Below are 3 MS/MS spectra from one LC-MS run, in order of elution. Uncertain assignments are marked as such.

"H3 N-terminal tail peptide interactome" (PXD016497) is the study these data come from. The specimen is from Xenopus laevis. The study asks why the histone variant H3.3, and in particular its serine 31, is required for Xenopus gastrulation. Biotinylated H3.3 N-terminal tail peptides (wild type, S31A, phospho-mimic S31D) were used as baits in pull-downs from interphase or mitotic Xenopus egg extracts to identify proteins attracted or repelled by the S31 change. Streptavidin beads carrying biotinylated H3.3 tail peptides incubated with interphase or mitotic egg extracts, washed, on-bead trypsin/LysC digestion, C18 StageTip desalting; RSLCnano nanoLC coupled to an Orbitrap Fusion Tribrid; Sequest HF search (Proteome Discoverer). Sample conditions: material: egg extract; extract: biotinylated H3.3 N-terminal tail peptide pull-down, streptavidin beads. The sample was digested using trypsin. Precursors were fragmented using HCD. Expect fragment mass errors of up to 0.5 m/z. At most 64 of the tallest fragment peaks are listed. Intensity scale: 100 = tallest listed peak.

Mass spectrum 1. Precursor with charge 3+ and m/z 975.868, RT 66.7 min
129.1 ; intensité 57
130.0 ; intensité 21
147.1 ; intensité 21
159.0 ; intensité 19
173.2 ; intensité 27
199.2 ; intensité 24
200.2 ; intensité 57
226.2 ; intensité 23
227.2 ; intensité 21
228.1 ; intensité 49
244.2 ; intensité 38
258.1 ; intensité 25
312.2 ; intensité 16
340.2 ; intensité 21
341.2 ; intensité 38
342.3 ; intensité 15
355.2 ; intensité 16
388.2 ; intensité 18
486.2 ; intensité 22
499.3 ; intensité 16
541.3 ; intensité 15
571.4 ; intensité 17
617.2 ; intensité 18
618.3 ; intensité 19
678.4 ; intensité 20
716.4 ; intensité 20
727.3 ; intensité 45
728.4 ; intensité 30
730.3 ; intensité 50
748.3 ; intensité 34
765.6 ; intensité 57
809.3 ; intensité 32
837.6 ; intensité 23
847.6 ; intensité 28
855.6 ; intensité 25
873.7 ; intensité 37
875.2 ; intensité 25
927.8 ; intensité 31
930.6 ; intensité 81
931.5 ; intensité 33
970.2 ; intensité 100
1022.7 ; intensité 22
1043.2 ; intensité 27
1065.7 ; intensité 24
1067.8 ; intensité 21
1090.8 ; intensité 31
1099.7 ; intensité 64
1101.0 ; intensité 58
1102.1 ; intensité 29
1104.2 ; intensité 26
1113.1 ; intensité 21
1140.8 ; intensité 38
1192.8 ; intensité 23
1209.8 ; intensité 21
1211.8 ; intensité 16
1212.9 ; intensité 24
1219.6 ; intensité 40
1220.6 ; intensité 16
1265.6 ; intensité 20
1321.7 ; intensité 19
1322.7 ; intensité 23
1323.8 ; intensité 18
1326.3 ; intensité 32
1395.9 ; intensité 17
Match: RIPVQ(+0.98)AVWAGWGHASENPKLPELLQK
Probability correct: 0.80
Other contenders: RIPVQAVWAGWGHASENPKLPELLQK selected as M+1 [0.05]
Deamidation and a 13C precursor both add about 1 Da.
Protein: acetyl-CoA carboxylase (LOC108715603, A0A1L8HZX3); Residues: 301-326; Organism: Xenopus laevis; Measured neutral mass: 2924.582 Da
Annotation under the best match:
  129.1 a1 or y1-18
  147.1 y1
  159.0 W immonium
  258.1 y2-17
  388.2 y3
  727.3 y6
  730.3 b13^2
  765.6 b7
  809.3 b15^2 or b22^3
  873.7 b16^2
  970.2 parent-18^3
  1022.7 b9
  1065.7 y9
  1265.6 b11
  1322.7 b12
  1323.8 b12 iso1
  1326.3 b24^2
  1395.9 y12

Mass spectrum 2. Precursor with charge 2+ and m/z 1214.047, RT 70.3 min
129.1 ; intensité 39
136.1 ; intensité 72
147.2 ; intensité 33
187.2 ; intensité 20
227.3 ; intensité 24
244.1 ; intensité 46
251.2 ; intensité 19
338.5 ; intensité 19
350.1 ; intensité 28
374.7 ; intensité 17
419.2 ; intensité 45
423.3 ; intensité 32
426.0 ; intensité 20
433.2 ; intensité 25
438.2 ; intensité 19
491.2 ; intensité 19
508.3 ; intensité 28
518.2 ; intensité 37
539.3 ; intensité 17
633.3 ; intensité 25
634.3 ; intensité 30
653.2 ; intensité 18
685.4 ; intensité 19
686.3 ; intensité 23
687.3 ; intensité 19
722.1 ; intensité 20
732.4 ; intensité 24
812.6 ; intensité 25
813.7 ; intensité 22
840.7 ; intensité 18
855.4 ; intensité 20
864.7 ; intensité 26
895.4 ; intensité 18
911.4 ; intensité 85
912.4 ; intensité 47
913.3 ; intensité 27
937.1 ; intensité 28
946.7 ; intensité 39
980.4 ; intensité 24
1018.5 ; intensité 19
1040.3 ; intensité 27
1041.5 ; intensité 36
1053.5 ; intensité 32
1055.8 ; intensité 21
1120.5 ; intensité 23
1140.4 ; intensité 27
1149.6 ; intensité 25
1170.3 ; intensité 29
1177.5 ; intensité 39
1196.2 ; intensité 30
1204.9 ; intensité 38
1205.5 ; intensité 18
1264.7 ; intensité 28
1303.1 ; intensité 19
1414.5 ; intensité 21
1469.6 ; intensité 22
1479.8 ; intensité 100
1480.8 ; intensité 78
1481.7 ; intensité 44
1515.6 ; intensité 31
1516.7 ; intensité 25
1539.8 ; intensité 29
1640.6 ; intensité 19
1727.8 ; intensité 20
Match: GEYSVYSTFQSHEPEFDYLK selected as M+1
Probability correct: 0.98
Other contenders: none close
Backbone bonds with an ion: 11 of 19; Measured neutral mass: 2426.079 Da (M+1 peak)
Annotation:
  129.1 y1-18
  136.1 Y immonium
  147.2 y1
  187.2 b2
  350.1 b3
  419.2 b4-18
  423.3 y3
  508.3 a5
  518.2 b5-18
  685.4 y5
  855.4 y14-18^2
  864.7 y14^2
  911.4 y7
  912.4 y7 iso1
  937.1 y15-18^2
  1120.5 y18^2
  1177.5 y9
  1204.9 parent-18^2
  1205.5 parent-17^2
  1264.7 y10
  1515.6 b13
  1516.7 b13 iso1
  1539.8 y12
  1640.6 y13
  1727.8 y14

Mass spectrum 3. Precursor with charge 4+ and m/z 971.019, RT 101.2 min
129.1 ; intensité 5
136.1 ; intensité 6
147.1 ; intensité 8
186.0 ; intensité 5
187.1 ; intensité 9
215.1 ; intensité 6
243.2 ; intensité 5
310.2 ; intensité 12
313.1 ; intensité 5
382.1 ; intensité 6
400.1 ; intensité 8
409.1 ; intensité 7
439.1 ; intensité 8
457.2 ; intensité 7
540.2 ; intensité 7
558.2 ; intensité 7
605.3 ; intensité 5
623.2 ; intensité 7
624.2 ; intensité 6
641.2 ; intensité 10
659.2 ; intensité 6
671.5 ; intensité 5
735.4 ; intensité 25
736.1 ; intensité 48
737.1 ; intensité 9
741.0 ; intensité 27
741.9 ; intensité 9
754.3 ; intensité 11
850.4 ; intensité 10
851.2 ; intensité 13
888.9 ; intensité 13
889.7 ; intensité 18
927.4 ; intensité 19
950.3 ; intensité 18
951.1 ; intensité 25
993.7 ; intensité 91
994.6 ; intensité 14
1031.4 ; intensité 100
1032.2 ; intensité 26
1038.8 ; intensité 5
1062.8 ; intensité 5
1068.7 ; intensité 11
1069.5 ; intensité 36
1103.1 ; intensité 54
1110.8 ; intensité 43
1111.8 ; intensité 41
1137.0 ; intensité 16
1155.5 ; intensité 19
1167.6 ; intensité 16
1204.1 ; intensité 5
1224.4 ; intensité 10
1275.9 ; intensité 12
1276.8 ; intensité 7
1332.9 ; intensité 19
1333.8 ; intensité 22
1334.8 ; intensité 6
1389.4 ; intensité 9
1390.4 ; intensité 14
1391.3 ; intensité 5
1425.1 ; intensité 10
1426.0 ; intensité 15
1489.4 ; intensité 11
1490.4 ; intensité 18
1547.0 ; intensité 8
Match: EGSGSGTTLLEALDCILPPSRPTDKPLRLPLQDVYK selected as M+1
Probability correct: 0.90
Other contenders: none close
Backbone bonds with an ion: 13 of 35; Protein: Elongation factor 1-alpha, somatic form (eef1as, P13549); Residues: 220-255; Organism: Xenopus laevis; Measured neutral mass: 3880.047 Da (M+1 peak)
Annotation:
  129.1 y1-18
  136.1 Y immonium
  147.1 y1
  187.1 b2
  310.2 y2
  313.1 b4-18
  400.1 b5-18
  409.1 y3
  457.2 b6-18
  558.2 b7-18
  659.2 b8-18
  671.5 y11^2
  735.4 y12^2 or y19-17^3
  741.0 y19^3
  888.9 y23^3
  950.3 y25^3
  1031.4 y27^3
  1068.7 y28^3
  1110.8 y19^2
  1167.6 y20^2
  1332.9 y23^2
  1389.4 y24^2
  1425.1 y25^2
  1489.4 y26^2